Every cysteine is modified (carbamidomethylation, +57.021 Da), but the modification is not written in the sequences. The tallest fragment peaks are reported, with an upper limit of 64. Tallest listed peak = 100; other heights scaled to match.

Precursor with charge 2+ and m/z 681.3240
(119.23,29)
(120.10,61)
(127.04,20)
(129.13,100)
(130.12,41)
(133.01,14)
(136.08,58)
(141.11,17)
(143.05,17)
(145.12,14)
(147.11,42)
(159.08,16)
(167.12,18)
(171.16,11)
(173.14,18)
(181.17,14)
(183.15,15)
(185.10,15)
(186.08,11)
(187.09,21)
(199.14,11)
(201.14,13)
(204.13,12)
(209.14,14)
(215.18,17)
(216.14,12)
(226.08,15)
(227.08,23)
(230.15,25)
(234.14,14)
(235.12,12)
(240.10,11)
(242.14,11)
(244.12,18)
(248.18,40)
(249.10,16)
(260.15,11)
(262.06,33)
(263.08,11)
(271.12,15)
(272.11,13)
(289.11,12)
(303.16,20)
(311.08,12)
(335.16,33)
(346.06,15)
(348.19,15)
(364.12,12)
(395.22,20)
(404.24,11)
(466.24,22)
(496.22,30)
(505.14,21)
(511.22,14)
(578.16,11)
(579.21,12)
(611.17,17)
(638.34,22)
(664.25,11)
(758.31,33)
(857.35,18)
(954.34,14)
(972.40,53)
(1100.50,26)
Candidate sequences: {"TCKDVFDTFTK": "99%"}
Modifications: only the fixed ones
Elemental formula: C60H92N14O20S
Monoisotopic mass: 1360.6333 Da
Error: +0.1 ppm
Share of listed intensity explained: 39%
Bonds covered: 9 of 10
Observed mass: 1360.633 Da
Order not fixed by the main ion series: T1-C2
Assignments: 147.11 is y_1, 248.18 is y_2, 395.22 is y_3, 496.22 is y_4, 611.17 is y_5, 758.31 is y_6, 857.35 is y_7, 972.40 is y_8, 1100.50 is y_9, 262.06 is b_2, 505.14 is b_4, 129.13 is y_1-H2O, 244.12 is b_2-H2O, 234.14 is a_2, 120.10 is Imm-F

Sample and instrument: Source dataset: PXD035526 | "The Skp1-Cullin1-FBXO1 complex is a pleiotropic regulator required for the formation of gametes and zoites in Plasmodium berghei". Taxon: Plasmodium berghei anka. The fragment scans are low resolution (about ±0.5 m/z).